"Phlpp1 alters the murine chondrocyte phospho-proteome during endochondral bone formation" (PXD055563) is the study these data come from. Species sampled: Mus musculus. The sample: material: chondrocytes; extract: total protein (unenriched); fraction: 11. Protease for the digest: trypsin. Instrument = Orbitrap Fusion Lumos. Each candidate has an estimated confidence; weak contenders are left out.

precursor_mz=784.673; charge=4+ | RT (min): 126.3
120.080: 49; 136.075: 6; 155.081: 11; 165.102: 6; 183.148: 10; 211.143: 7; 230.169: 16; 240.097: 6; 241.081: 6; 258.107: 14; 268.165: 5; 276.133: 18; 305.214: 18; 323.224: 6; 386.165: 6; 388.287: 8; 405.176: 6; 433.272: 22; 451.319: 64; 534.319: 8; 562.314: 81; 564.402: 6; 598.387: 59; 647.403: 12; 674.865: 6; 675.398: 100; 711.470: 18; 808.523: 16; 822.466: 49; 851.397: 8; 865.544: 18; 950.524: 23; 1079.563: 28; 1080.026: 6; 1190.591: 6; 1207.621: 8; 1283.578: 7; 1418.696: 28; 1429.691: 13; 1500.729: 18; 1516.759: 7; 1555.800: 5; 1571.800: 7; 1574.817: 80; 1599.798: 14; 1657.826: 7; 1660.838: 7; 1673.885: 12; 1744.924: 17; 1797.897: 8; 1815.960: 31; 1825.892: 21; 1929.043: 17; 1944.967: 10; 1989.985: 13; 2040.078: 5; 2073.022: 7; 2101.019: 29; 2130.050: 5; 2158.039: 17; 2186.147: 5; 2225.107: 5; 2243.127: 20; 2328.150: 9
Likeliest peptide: [+304.2071]-QEIFQEQLAAVPEFQGLGPLFK[+304.2071] + a calcium ion in place of two protons (+37.947 Da) (site open), high
Protein's organism: Mus musculus | Neutral mass: 3134.663 Da
Peak annotations:
mz,ion
120.080,immonium F
155.081,int GP
183.148,int PL-CO
211.143,int PL
240.097,int QE-H2O
258.107,int QE
268.165,int AVP
276.133,int FQ
305.214,whole tag
386.165,int QEQ
405.176,int FQE
433.272,b1
451.319,y1
534.319,a2
562.314,b2
598.387,y2
647.403,a3
675.398,b3
711.470,y3
808.523,y4
822.466,b4
865.544,y5
950.524,b5
1079.563,b6
1190.591,b7-NH3
1207.621,b7
1574.817,y11
1673.885,y12
1744.924,y13
1797.897,a13
1815.960,y14
1825.892,b13
1929.043,y15
2040.078,y16-NH3
2073.022,a15
2101.019,b15
2130.050,a16
2158.039,b16
2186.147,y17
2328.150,b18